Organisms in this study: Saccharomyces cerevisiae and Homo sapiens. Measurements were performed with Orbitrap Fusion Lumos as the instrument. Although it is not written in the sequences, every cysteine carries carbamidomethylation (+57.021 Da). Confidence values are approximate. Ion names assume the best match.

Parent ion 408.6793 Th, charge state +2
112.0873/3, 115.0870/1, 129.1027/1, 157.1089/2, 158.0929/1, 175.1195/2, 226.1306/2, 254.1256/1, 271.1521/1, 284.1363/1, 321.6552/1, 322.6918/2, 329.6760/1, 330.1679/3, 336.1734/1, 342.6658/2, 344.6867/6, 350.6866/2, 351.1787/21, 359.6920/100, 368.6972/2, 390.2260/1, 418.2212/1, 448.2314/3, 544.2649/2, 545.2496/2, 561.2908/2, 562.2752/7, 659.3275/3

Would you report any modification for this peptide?
Yes. Modification list: phosphorylation on S6.

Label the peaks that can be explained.
y1 175.1195 | b3 271.1521 | b4 418.2212 | y1-H2O 157.1089 | y1-NH3 158.0929 | y4-H3PO4 448.2314 | y6-H3PO4 562.2752 | b3-NH3 254.1256 | b6-H3PO4 544.2649 | a4 390.2260 | p-H3PO4++ 359.6920 | imm. R-NH3 112.0873

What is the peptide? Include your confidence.
RGGFGS[+79.9663]R, probability 0.99

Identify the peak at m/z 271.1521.
That's b3 at m/z 271.1521, in other words the first 3 residues (RGG), charge 1+.

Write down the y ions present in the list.
y1.

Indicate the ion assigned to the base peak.
m/z 359.6920: p-H3PO4++, the whole peptide after loss of phosphoric acid.